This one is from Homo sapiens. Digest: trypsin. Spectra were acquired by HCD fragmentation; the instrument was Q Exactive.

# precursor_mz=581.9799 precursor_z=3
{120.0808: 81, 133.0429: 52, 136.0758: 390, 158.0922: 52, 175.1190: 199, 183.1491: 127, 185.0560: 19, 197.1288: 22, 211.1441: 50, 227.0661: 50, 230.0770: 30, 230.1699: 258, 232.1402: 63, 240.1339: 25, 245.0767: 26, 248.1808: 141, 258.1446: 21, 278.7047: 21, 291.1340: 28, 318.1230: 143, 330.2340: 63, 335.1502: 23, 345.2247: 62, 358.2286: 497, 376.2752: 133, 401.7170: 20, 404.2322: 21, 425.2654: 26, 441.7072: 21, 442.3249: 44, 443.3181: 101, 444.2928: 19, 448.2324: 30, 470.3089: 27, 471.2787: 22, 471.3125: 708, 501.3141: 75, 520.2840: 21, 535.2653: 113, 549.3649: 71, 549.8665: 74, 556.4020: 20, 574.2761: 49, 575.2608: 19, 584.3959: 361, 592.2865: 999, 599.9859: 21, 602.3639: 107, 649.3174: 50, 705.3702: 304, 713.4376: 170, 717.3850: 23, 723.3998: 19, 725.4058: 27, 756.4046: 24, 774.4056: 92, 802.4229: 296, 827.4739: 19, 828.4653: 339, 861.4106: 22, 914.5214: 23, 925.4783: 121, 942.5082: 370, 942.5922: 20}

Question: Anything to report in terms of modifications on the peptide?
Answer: Yes - a TMT 6/10/11-plex tag on the N-terminus and carbamidomethylation on C12.

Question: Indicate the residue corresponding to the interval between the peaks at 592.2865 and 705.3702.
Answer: Delta = 113.0837; match: leucine or isoleucine (L/I) (residue mass 113.0841).

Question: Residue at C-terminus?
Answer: Arginine (R).

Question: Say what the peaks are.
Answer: {"C(cam) immonium": 133.0429, "y1-NH3": 158.0922, "y1": 175.1190, "int(PL-CO)": 183.1491, "int(PL)": 211.1441, "int(ED-H2O)": 227.0661, "int(DN)": 230.0770, "cleaved tag": 230.1699, "int(LGS-H2O)": 240.1339, "int(ED)": 245.0767, "int(LGS)": 258.1446, "y2-NH3": 318.1230, "a1": 330.2340, "y2": 335.1502, "b1": 358.2286, "y7++": 401.7170, "a2": 443.3181, "y3": 448.2324, "b2": 471.3125, "y4": 535.2653, "a3": 556.4020, "y5-H2O": 574.2761, "y5-NH3": 575.2608, "b3": 584.3959, "y5": 592.2865, "y6": 705.3702, "b4": 713.4376, "y7": 802.4229, "b5": 828.4653, "b6-NH3": 925.4783, "b6": 942.5082}

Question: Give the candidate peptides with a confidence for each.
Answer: (tmt)-QIIEDNPLGSLC(cam)R
Chance of being right: 0.99

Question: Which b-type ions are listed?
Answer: b1, b2, b3, b4, b5 and b6.